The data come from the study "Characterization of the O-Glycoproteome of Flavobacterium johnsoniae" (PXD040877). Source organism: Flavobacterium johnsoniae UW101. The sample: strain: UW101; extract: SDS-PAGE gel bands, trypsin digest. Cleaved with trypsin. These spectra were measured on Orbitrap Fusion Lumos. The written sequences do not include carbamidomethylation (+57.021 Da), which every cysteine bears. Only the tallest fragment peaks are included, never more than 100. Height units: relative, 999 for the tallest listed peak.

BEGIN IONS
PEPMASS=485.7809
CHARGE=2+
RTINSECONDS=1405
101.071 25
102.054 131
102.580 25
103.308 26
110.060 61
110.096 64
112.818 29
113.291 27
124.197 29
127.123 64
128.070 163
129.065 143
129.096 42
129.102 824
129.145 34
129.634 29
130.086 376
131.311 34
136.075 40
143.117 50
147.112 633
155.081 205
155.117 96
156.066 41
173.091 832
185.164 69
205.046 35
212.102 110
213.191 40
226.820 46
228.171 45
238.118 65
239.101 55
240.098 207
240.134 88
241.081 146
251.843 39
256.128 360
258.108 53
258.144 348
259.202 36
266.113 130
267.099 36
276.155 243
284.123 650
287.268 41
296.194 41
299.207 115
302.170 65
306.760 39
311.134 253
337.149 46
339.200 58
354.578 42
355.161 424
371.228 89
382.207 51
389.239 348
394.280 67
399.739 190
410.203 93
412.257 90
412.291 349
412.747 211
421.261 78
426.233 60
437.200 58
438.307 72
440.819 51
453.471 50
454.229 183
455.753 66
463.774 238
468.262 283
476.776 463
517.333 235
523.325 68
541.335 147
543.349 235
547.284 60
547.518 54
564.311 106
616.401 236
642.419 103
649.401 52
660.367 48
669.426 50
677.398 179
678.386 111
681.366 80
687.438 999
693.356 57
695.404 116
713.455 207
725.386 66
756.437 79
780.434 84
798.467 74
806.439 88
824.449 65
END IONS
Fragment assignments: 687.438 y6, 129.102 y1-H2O, 284.123 b2, 147.112 y1, 476.776 precursor-H2O 2+, 355.161 b3, 130.086 y1-NH3, 256.128 a2, 412.291 int. AVKI, 258.144 y2-H2O, 389.239 y3, 276.155 y2, 616.401 y5, 517.333 y4, 399.739 y7-NH3 2+, 454.229 b4, 677.398 b6-H2O, 128.070 a1, 102.054 E immonium, 266.113 b2-H2O, 695.404 b6, 299.207 int. AVK, 678.386 b6-NH3, 564.311 b5-H2O, 371.228 y3-H2O, 806.439 b7-H2O, 798.467 y7-NH3, 824.449 b7, 426.233 a4, 339.200 b6-H2O 2+, 437.200 b4-NH3, 669.426 y6-H2O, 337.149 b3-H2O, 228.171 int. VK, 156.066 b1, 267.099 b2-NH3, 101.071 Q immonium
Proposed sequence: (+26.02)-EQAVKIEK
Est. probability: 90%
Modified residues: an acetaldehyde adduct on the N-terminus
Calculated mass: 969.5495 Da
Error: -2.3 ppm
Intensity explained: 59%
Cleavages seen: 7 of 7
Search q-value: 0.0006